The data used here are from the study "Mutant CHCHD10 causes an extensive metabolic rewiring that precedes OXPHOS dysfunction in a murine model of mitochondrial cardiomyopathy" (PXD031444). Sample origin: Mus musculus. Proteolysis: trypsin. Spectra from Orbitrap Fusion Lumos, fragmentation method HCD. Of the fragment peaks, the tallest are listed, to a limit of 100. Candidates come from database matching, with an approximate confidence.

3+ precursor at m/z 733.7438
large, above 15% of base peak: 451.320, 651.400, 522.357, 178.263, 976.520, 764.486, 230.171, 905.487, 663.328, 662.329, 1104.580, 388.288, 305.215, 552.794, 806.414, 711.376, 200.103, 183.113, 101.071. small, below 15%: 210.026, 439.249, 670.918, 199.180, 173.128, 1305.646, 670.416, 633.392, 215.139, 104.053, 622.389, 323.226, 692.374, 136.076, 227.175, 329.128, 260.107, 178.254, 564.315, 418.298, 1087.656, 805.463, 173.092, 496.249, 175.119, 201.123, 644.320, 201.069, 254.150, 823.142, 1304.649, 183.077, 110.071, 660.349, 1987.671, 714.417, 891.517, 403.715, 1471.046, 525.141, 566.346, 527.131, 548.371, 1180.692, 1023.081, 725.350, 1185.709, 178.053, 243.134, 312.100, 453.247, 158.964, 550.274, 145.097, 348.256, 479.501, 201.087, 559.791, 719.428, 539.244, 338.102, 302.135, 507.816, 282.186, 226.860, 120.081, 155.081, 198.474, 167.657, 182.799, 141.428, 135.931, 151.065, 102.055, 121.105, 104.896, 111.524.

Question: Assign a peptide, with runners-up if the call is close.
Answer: ILEAHQNVAQMSLIEAK[TMTpro]
Match confidence: near certain, 99%

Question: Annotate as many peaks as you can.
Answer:
451.320 → y1
651.400 → y3
522.357 → y2
976.520 → b9
764.486 → y4
905.487 → b8
1104.580 → b10
305.215 → tag ion
552.794 → b10++
806.414 → b7
200.103 → AQ internal
183.113 → SL-H2O internal
101.071 → Q immonium
199.180 → a2
173.128 → SL-CO internal
633.392 → y3-H2O
215.139 → LE-CO internal
104.053 → M immonium
692.374 → b6
227.175 → b2
260.107 → QM internal
564.315 → b5
173.092 → EA-CO internal
201.123 → SL internal
1304.649 → b12-H2O
183.077 → EA-H2O internal
110.071 → H immonium
403.715 → b7++
243.134 → LE internal
453.247 → b8++
201.087 → EA internal
102.055 → E immonium